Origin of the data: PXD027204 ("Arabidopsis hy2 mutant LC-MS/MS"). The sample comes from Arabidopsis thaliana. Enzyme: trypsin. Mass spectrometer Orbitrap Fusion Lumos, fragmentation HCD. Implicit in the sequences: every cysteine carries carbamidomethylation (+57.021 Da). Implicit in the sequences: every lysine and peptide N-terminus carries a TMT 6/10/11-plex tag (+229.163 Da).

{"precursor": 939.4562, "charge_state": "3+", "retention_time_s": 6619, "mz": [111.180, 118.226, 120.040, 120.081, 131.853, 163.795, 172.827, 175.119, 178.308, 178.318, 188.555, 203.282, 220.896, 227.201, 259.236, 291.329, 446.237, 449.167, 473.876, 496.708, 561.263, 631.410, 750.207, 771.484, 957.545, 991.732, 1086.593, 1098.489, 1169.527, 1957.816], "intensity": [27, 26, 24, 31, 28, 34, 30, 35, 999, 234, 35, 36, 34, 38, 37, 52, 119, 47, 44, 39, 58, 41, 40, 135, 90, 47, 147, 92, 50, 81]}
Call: IDSILGEEFGEDLATAAYMN[Deamidated]GVDR
Confidence in the match: 90%
Mods: deamidation on N20; Elemental formula: C119[13C]4H191N28[15N]O44S; Calculated mass: 2815.3425 Da; Error: +1.5 ppm; Share of listed intensity explained: 29%; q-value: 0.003; Precursor neutral mass: 2815.347 Da; Residues whose order the peaks leave open: I1-L5, G6-E7, F9-L13, T15-M19, G21-D23
Annotation:
m/z 120.081: immonium F
m/z 175.119: y1
m/z 446.237: y4
m/z 449.167: FGED internal
m/z 561.263: y5
m/z 771.484: b5
m/z 957.545: b7
m/z 1086.593: b8
m/z 1098.489: y10
m/z 1169.527: y11